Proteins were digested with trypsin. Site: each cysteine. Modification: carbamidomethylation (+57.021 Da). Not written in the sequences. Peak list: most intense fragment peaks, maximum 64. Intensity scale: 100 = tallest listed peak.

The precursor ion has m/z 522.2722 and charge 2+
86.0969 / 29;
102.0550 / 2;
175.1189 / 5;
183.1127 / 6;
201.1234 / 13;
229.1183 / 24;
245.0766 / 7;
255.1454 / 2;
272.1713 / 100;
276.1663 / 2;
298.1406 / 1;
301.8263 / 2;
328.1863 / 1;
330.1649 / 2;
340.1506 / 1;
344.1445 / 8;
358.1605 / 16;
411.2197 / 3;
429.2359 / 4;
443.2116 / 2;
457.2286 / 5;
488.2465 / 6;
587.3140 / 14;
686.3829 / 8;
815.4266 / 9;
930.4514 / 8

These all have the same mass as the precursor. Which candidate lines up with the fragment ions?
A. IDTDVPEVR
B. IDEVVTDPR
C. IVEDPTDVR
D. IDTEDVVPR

Option B. Series b and y, matched ions: 5 for A, 10 for B, 4 for C and 6 for D.

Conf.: 0.99
Explained peaks: 175.1189 y1 +R, 272.1713 y2 +P, 488.2465 y4 +TD, 587.3140 y5 +V, 686.3829 y6 +V, 815.4266 y7 +E, 930.4514 y8 +D, 229.1183 b2 +ID, 358.1605 b3 +E, 457.2286 b4 +V, 255.1454 y2-NH3, 340.1506 b3-H2O, 201.1234 a2, 330.1649 a3, 429.2359 a4, 245.0766 int(DE), 328.1863 int(EVV), 344.1445 int(DEV), 443.2116 int(DEVV), 86.0969 imm L/I, 102.0550 imm E